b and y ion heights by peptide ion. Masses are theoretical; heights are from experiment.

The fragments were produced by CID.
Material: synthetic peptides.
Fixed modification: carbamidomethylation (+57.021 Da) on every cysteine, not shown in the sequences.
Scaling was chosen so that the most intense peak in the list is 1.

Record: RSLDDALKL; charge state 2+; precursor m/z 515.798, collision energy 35
244.1404 = 0.01 b2
260.1969 = 0.13 y2
294.1428 = 0.01 b5 2+
329.6614 = 0.01 b6 2+
357.2245 = 0.01 b3
373.2809 = 0.02 y3
386.2034 = 0.01 b7 2+
394.2316 = 0.01 y7 2+
437.7477 = 0.01 y8 2+
444.3181 = 0.13 y4
450.2509 = 0.03 b8 2+
472.2514 = 0.14 b4
559.3450 = 0.09 y5
587.2784 = 0.22 b5
658.3155 = 0.13 b6
674.3719 = 0.01 y6
771.3995 = 1.00 b7
787.4560 = 0.01 y7
874.4880 = 0.01 y8
899.4945 = 0.05 b8

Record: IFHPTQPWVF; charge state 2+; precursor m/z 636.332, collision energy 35
261.1598 = 0.01 b2
265.1547 = 0.05 y2
398.2187 = 0.03 b3
411.2189 = 0.01 b7 2+
451.2340 = 0.01 y3
495.2714 = 0.05 b4
504.2585 = 0.15 b8 2+
506.2560 = 0.01 y8 2+
548.2867 = 0.20 y4
553.7927 = 1.00 b9 2+
579.7902 = 0.03 y9 2+
596.3191 = 0.02 b5
676.3453 = 0.01 y5
724.3777 = 0.21 b6
777.3930 = 0.01 y6
821.4304 = 0.02 b7
874.4457 = 0.02 y7
1007.5098 = 0.11 b8
1011.5047 = 0.01 y8
1106.5781 = 0.07 b9
1158.5731 = 0.01 y9

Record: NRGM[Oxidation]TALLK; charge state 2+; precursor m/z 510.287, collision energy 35
147.1128 = 0.08 y1
222.6627 = 0.02 y4 2+
260.1969 = 0.30 y2
271.1513 = 0.05 b2
273.1865 = 0.03 y5 2+
324.1501 = 0.09 b6 2+
328.1728 = 0.03 b3
346.7042 = 0.04 y6 2+
373.2809 = 0.12 y3
375.2149 = 0.23 y7 2+
380.6922 = 0.21 b7 2+
437.2342 = 0.19 b8 2+
444.3181 = 0.15 y4
453.2655 = 0.19 y8 2+
475.2082 = 0.19 b4
545.3657 = 0.04 y5
647.2930 = 0.22 b6
692.4011 = 0.04 y6
749.4226 = 0.10 y7
760.3770 = 0.92 b7
873.4611 = 1.00 b8
905.5237 = 0.01 y8

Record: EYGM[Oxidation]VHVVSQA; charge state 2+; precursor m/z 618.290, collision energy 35
218.1135 = 0.15 y2
293.1132 = 0.06 b2
305.1456 = 0.76 y3
350.1347 = 0.01 b3
370.2085 = 0.01 y7 2+
404.2140 = 0.10 y4
416.6866 = 0.02 b7 2+
466.2207 = 0.03 b8 2+
472.2369 = 0.05 y9 2+
497.1701 = 0.04 b4
503.2824 = 0.05 y5
509.7368 = 0.10 b9 2+
553.7686 = 0.05 y10 2+
573.7661 = 0.89 b10 2+
596.2385 = 0.20 b5
640.3413 = 0.18 y6
733.2974 = 0.04 b6
739.4097 = 0.10 y7
832.3658 = 0.18 b7
886.4451 = 0.03 y8
931.4342 = 1.00 b8
943.4666 = 0.29 y9
1018.4662 = 0.25 b9
1106.5299 = 0.01 y10
1146.5248 = 0.01 b10

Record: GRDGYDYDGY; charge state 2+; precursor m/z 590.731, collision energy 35
182.0812 = 0.32 y1
214.1299 = 0.03 b2
239.1026 = 0.46 y2
275.1244 = 0.01 b5 2+
329.1568 = 0.04 b3
354.1296 = 0.27 y3
386.1783 = 0.04 b4
414.1696 = 0.06 b7 2+
471.6830 = 0.07 b8 2+
500.1938 = 0.56 b9 2+
517.1929 = 0.26 y4
549.2416 = 0.41 b5
562.2200 = 0.03 y9 2+
632.2198 = 0.14 y5
664.2686 = 0.61 b6
795.2832 = 0.03 y6
827.3318 = 0.80 b7
852.3046 = 0.07 y7
942.3588 = 1.00 b8
967.3316 = 0.05 y8
999.3802 = 0.85 b9